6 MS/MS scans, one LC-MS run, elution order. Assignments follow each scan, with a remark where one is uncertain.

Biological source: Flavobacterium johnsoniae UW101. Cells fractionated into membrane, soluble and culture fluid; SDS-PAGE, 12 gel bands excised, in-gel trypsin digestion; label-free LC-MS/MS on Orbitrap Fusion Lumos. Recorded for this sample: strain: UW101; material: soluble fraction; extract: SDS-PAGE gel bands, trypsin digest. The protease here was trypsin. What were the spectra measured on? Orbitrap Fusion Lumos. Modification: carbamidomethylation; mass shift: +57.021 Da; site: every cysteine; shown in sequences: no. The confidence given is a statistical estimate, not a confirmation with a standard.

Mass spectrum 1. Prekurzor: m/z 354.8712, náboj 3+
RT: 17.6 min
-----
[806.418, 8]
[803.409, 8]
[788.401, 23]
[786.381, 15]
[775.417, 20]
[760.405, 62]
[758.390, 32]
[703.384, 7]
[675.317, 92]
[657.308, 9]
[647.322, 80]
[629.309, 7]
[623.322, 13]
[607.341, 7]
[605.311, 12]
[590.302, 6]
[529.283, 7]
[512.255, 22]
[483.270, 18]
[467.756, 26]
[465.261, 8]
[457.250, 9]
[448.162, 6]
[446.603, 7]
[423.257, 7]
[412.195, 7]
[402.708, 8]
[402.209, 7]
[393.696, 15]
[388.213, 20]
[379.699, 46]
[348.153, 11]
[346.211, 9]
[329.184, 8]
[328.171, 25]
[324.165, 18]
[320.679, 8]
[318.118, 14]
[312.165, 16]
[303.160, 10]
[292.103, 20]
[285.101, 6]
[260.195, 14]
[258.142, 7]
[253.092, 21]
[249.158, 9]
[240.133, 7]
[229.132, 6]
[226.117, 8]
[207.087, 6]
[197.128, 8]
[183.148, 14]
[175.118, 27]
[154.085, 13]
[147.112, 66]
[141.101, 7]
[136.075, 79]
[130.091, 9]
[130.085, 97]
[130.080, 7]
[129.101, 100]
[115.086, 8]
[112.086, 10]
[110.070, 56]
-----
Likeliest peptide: no peptide assigned

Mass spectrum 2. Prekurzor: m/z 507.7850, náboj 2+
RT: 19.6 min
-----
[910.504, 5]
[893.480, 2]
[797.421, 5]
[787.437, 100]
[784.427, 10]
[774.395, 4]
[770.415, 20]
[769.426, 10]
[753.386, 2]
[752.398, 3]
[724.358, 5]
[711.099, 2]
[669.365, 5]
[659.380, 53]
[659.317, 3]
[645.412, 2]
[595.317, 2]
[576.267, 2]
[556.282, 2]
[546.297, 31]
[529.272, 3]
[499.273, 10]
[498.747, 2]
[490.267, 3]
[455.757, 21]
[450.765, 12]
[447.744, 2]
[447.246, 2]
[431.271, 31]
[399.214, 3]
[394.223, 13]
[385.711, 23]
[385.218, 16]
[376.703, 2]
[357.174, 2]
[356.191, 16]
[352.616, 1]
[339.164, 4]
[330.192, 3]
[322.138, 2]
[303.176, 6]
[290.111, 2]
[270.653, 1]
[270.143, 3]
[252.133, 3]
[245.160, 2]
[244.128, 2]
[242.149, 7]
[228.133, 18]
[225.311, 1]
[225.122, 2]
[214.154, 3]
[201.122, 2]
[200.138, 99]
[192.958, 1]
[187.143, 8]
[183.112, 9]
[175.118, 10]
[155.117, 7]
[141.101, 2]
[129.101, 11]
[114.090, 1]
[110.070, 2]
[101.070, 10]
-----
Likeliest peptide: NIQIDKQR [99%]
Fragment annotation: y6 = 787.44 | a2 = 200.14 | y5 = 659.38 | y3 = 431.27 | y4 = 546.30 | y6-NH3²⁺ = 385.71 | y6-NH3 = 770.42 | b2 = 228.13 | y6-H2O²⁺ = 385.22 | b3 = 356.19 | y6²⁺ = 394.22 | y7²⁺ = 450.77 | parent-NH3²⁺ = 499.27 | y1 = 175.12 | immonium Q = 101.07 | y6-H2O = 769.43 | internal IQ = 242.15 | y2 = 303.18 | b3-NH3 = 339.16 | y5²⁺ = 330.19 | y4-NH3 = 529.27 | internal IQ-CO = 214.15 | internal QID = 357.17 | internal DK = 244.13

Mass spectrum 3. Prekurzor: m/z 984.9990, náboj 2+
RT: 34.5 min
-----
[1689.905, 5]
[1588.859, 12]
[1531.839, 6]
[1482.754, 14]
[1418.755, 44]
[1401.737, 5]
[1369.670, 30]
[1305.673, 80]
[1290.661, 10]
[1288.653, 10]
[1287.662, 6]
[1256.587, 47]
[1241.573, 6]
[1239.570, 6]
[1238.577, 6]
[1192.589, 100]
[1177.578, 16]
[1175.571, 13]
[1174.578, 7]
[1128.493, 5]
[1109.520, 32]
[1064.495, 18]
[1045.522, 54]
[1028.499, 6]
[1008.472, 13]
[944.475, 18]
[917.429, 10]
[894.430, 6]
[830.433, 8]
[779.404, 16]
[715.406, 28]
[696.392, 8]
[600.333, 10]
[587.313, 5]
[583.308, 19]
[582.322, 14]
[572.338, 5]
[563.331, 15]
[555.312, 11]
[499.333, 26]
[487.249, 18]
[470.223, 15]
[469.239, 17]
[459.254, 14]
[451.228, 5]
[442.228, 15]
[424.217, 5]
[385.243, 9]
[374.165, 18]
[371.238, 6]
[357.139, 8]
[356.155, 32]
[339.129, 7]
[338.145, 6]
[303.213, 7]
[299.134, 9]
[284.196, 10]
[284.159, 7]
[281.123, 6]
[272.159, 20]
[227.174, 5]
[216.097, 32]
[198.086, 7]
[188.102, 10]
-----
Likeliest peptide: NTTGLLLFTNDTDM[Oxidation]IRK [99%]
Fragment annotation: y10-CH4SO = 1192.59 | y11-CH4SO = 1305.67 | y9-CH4SO = 1045.52 | y10 = 1256.59 | y12-CH4SO = 1418.76 | b4-H2O = 356.16 | y9 = 1109.52 | b2 = 216.10 | y11 = 1369.67 | y6-CH4SO = 715.41 | y4-CH4SO = 499.33 | internal TGL = 272.16 | b6-NH3 = 583.31 | y8-CH4SO = 944.48 | b4 = 374.17 | b5 = 487.25 | b5-H2O = 469.24 | y6 = 779.40 | b5-NH3 = 470.22 | y4 = 563.33 | a5 = 459.25 | b6-H2O = 582.32 | y12 = 1482.75 | y8 = 1008.47 | y14-CH4SO = 1588.86 | a2 = 188.10 | b6 = 600.33 | internal GLL = 284.20 | b3-H2O = 299.13 | internal TGLL = 385.24 | b4-NH3 = 357.14 | y7-CH4SO = 830.43 | b7-NH3 = 696.39 | b2-H2O = 198.09 | y2 = 303.21 | y10-NH3 = 1239.57 | y13-CH4SO = 1531.84 | y7 = 894.43 | y10-H2O = 1238.58 | a6 = 572.34 | y15-CH4SO = 1689.91

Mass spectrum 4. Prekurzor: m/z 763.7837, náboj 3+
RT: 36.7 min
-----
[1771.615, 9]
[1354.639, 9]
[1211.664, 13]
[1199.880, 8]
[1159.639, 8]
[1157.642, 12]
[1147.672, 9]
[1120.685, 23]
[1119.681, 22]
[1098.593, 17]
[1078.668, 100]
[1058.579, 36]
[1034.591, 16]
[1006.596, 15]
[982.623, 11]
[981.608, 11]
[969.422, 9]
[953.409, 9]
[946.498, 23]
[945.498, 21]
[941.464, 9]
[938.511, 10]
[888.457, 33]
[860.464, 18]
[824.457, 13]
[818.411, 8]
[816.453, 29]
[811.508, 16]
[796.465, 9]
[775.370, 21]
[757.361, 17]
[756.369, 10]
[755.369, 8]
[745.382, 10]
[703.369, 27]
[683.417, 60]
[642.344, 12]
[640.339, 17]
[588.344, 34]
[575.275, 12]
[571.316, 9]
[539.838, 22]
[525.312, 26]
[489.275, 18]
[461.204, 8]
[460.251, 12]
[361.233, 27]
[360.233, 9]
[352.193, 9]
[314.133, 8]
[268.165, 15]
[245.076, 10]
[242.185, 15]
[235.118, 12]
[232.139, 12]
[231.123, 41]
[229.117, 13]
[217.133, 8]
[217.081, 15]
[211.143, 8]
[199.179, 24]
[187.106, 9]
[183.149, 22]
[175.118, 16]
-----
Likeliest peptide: AREM[Oxidation]GITIPIIPGIKPIAVQR [90%]
Fragment annotation: y10 = 1078.67 | y6 = 683.42 | b8 = 888.46 | y10²⁺ = 539.84 | b7 = 775.37 | a8 = 860.46 | b7-H2O = 757.36 | b10 = 1098.59 | b10-CH4SO = 1034.59 | y1 = 175.12 | y7 = 811.51 | internal IPG = 268.17 | b11 = 1211.66 | b8-CH4SO = 824.46 | y9 = 981.61 | b11-CH4SO = 1147.67

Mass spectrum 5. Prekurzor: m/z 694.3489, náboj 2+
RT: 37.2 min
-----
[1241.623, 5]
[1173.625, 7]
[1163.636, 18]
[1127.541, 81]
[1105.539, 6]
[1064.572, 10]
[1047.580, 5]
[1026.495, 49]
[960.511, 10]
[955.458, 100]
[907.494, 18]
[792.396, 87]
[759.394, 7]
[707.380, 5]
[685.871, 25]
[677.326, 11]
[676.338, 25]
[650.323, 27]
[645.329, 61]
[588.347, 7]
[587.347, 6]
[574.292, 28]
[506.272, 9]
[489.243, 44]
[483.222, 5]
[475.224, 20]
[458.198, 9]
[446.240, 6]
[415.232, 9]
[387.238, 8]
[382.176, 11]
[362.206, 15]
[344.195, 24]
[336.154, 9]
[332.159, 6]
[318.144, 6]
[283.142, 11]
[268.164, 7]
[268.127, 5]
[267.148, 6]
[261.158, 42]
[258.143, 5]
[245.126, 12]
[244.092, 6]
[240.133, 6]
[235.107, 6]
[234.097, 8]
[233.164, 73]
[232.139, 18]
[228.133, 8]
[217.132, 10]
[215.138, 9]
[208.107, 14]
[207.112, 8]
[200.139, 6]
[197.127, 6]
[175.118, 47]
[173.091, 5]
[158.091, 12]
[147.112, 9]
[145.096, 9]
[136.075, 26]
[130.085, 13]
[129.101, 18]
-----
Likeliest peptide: FLTAYFAVNEGR [99%]
Fragment annotation: y8 = 955.46 | y7 = 792.40 | y10 = 1127.54 | a2 = 233.16 | y6 = 645.33 | y9 = 1026.50 | y1 = 175.12 | b2 = 261.16 | y5 = 574.29 | immonium Y = 136.08 | b3-H2O = 344.20 | y4 = 475.22 | y2 = 232.14 | b3 = 362.21 | y1-NH3 = 158.09 | internal AYF = 382.18 | internal TA-CO = 145.10 | internal TAY = 336.15 | b4-H2O = 415.23 | y4-NH3 = 458.20 | internal LT = 215.14 | internal AY-CO = 207.11 | internal NE = 244.09 | internal LT-H2O = 197.13 | internal TAY-H2O = 318.14 | internal AY = 235.11 | internal TAYF = 483.22 | internal TA = 173.09

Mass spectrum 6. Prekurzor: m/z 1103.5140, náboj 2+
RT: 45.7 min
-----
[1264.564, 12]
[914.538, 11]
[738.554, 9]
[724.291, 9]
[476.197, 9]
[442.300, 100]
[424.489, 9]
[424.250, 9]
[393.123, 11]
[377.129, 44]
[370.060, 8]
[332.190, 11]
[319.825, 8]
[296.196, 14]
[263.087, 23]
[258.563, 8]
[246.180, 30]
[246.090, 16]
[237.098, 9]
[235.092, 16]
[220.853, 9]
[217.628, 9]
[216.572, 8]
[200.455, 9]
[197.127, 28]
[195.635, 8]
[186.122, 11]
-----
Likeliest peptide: MMNVYADFAENFM[Oxidation]AIPVVK [90%]
Fragment annotation: y4 = 442.30 | b3 = 377.13 | y2 = 246.18 | internal PV = 197.13 | b2 = 263.09 | a2 = 235.09 | internal MN = 246.09 | internal PVV = 296.20 | b4 = 476.20